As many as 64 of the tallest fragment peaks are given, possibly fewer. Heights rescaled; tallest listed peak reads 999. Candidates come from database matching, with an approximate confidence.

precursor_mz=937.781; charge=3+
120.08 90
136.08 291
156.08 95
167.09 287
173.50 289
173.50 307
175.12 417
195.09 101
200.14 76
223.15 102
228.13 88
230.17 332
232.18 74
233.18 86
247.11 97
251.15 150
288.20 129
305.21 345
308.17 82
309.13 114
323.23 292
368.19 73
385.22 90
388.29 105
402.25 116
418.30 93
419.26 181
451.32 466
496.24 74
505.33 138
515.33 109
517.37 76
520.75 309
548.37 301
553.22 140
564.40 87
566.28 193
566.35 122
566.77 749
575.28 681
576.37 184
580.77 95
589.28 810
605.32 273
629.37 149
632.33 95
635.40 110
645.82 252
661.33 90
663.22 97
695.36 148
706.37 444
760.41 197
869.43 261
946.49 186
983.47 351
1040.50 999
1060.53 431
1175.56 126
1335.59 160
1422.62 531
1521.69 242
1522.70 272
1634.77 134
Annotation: 136.08 = imm Y; 167.09 = internal GH-CO; 175.12 = y1; 195.09 = internal GH; 200.14 = internal NI-CO; 223.15 = internal HL-CO; 228.13 = internal NI; 251.15 = internal HL; 288.20 = y2; 305.21 = cleaved tag; 308.17 = internal GHL; 309.13 = internal NGH; 385.22 = y3-NH3; 402.25 = y3; 419.26 = b1; 515.33 = y4; 580.77 = b8-NH3²⁺; 589.28 = b8²⁺; 605.32 = b3; 629.37 = y5; 645.82 = b9²⁺; 695.36 = b10²⁺; 706.37 = b4; 760.41 = y6; 869.43 = b5; 946.49 = y7; 983.47 = b6; 1040.50 = b7; 1060.53 = y8; 1175.56 = y9; 1335.59 = y10; 1422.62 = y11; 1521.69 = y12; 1522.70 = y12+i; 1634.77 = y13
Peptide call: [TMTpro]-NGETYNGHLVSC[Carbamidomethyl]DNWMNINLR (prob. 99%)
Modified residues: a TMTpro tag on the N-terminus and carbamidomethylation on C12
Molecular formula: C113[13C]7H184N34[15N]2O38S2
Calculated mass: 2810.3189 Da
Bonds covered: 19 of 20

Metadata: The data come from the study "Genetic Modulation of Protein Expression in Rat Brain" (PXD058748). The sample under study is from Rattus norvegicus. Recorded for this sample: material: whole brain. The digestion used trypsin. MS instrument: Orbitrap Fusion | fragmentation: HCD.